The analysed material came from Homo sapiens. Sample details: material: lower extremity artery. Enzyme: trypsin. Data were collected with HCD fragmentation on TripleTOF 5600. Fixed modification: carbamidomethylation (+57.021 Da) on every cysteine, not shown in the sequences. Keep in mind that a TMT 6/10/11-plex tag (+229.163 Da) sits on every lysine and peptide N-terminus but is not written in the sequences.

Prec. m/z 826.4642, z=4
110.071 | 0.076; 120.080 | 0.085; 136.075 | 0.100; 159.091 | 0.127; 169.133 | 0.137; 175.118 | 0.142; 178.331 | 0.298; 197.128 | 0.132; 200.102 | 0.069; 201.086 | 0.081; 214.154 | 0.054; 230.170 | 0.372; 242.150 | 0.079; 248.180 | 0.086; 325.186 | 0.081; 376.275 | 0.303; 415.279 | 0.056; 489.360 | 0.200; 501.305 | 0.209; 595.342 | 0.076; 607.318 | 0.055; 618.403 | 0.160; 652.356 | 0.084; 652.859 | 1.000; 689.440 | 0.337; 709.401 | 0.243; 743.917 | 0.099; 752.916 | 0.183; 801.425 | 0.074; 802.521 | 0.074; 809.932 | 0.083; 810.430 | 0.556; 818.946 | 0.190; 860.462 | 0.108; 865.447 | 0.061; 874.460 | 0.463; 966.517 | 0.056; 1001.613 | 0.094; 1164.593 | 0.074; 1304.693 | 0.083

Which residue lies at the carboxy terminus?
Lysine, i.e. K.

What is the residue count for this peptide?
Its length is 24 residues.

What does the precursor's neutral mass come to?
Applying (m/z − 1.00728) × 4 yields 3301.828 Da.

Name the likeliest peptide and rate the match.
KLEGDSTDLSDQIAELQAQIAELK (prob. 99%)

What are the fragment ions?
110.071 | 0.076 unknown; 120.080 | 0.085 unknown; 136.075 | 0.100 unknown; 159.091 | 0.127 unknown; 169.133 | 0.137 unknown; 175.118 | 0.142 unknown; 178.331 | 0.298 unknown; 197.128 | 0.132 unknown; 200.102 | 0.069 int(QA); 201.086 | 0.081 int(AE); 214.154 | 0.054 int(QI-CO); 230.170 | 0.372 whole tag; 242.150 | 0.079 int(QI); 248.180 | 0.086 unknown; 325.186 | 0.081 unknown; 376.275 | 0.303 y_1; 415.279 | 0.056 b_3^2; 489.360 | 0.200 y_2; 501.305 | 0.209 b_5^2; 595.342 | 0.076 b_7^2; 607.318 | 0.055 unknown; 618.403 | 0.160 y_3; 652.356 | 0.084 unknown; 652.859 | 1.000 b_8^2; 689.440 | 0.337 y_4; 709.401 | 0.243 b_9^2; 743.917 | 0.099 b_10-H2O^2; 752.916 | 0.183 b_10^2; 801.425 | 0.074 b_11-H2O^2; 802.521 | 0.074 y_5; 809.932 | 0.083 unknown; 810.430 | 0.556 b_11^2; 818.946 | 0.190 unknown; 860.462 | 0.108 unknown; 865.447 | 0.061 b_12-H2O^2; 874.460 | 0.463 b_12^2; 966.517 | 0.056 b_14^2; 1001.613 | 0.094 unknown; 1164.593 | 0.074 unknown; 1304.693 | 0.083 unknown

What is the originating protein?
Myosin-9 (MYH9, P35579), residues 1052 to 1075.

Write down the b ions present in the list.
b3, b5, b7, b8, b9, b10, b11, b12 and b14.